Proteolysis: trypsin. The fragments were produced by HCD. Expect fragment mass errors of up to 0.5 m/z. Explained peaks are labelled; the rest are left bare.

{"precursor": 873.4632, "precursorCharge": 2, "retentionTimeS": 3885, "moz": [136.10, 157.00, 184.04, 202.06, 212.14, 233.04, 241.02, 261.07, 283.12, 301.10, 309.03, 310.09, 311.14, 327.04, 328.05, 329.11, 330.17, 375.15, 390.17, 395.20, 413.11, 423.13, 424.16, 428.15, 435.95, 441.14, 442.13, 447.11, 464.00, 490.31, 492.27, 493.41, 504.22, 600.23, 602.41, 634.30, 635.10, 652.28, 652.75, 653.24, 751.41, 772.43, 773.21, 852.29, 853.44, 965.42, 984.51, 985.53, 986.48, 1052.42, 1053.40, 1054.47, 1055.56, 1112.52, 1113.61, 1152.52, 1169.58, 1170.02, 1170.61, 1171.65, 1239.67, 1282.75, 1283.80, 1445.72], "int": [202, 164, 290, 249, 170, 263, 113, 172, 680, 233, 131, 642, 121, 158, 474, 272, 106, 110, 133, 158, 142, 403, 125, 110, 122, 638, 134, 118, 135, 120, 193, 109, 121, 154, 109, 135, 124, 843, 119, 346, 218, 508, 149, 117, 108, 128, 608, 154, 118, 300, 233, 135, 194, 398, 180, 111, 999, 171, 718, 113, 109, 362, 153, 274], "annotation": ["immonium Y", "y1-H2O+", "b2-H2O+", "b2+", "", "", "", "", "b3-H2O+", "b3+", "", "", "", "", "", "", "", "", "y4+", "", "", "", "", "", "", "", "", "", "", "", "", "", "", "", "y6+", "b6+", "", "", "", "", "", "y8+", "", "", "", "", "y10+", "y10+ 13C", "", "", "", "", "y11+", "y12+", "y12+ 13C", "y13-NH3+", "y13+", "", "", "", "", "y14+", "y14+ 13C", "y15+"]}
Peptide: [Carbamidomethyl]-GSVYIGGAPDVAVLTGGR (70%)